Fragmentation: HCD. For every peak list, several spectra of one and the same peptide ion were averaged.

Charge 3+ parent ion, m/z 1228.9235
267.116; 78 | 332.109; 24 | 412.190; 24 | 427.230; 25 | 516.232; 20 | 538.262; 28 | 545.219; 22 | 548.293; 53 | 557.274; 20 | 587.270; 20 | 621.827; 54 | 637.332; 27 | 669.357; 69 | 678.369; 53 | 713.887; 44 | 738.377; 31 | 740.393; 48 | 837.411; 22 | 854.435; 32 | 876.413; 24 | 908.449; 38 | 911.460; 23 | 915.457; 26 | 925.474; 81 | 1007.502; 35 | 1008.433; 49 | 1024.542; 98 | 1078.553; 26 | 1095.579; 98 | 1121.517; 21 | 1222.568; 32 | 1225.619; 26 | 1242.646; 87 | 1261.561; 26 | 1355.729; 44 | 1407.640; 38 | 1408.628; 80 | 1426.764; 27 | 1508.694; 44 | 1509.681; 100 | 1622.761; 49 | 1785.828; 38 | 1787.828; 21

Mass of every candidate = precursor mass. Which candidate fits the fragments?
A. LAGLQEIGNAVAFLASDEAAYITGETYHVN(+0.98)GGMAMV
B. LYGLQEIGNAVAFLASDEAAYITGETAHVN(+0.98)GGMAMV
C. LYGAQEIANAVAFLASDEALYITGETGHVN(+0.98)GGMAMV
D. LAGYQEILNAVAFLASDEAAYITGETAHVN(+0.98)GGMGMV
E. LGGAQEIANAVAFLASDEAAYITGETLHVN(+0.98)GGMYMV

It's E: LGGAQEIANAVAFLASDEAAYITGETLHVN(+0.98)GGMYMV. Matched b and y ions stand at 0 for A, 0 for B, 1 for C, 0 for D and 19 for E.

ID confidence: very high
Identified fragments: 412.190 (y3); 1008.433 (y9); 1121.517 (y10); 1222.568 (y11); 1408.628 (y13); 1509.681 (y14); 1622.761 (y15); 1785.828 (y16); 1508.694 (y29(2+)); 427.230 (b5); 669.357 (b7); 740.393 (b8); 854.435 (b9); 925.474 (b10); 1024.542 (b11); 1095.579 (b12); 1242.646 (b13); 1355.729 (b14); 1426.764 (b15); 1407.640 (y27-17(2+)); 538.262 (b6-18); 837.411 (b9-17); 908.449 (b10-17); 1078.553 (b12-17); 1225.619 (b13-17); 332.109 (SDE internal)